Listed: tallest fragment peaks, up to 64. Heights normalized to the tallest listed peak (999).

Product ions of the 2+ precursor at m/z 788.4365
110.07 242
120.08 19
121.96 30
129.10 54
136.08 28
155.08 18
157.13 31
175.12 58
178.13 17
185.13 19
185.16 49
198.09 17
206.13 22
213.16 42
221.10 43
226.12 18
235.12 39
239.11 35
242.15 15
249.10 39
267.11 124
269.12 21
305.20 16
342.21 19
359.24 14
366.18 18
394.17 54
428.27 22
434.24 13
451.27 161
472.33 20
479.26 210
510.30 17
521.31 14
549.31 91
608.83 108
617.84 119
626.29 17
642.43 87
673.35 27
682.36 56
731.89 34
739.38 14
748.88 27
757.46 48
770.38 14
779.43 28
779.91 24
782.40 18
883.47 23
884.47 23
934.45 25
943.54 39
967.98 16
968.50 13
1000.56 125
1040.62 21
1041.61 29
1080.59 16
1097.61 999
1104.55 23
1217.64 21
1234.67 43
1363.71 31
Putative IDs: {"LVEHPGWDAVILAR": "99%"}
Elemental formula: C73H114N20O19
Theoretical neutral mass: 1574.8569 Da
Mass error: +1.0 ppm
Bond coverage: 11 of 13
Organism: Akkermansia muciniphila
Stretches of unproven order: A9-V10, L12-A13
Fragment ions:
m/z 175.12: y1
m/z 359.24: y3
m/z 472.33: y4
m/z 642.43: y6
m/z 757.46: y7
m/z 943.54: y8
m/z 1000.56: y9
m/z 1097.61: y10
m/z 549.31: y10(2+)
m/z 1234.67: y11
m/z 617.84: y11(2+)
m/z 1363.71: y12
m/z 682.36: y12(2+)
m/z 731.89: y13(2+)
m/z 213.16: b2
m/z 342.21: b3
m/z 479.26: b4
m/z 934.45: b8
m/z 1104.55: b10
m/z 1217.64: b11
m/z 1080.59: y10-17
m/z 608.83: y11-18(2+)
m/z 673.35: y12-18(2+)
m/z 185.16: a2
m/z 451.27: a4
m/z 779.43: prec-18(2+)
m/z 779.91: prec-17(2+)
m/z 155.08: internal PG
m/z 157.13: internal LA-28
m/z 185.13: internal LA
m/z 235.12: internal HP
m/z 239.11: internal EH-28
m/z 249.10: internal EH-18
m/z 267.11: internal EH
m/z 366.18: internal VEH
m/z 110.07: immonium H

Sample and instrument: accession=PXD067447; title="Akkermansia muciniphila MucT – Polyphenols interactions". Sample: Akkermansia muciniphila ATCC BAA-835. The digest was prepared with trypsin. Instrument used: Orbitrap Exploris 480. Fragmentation used: HCD.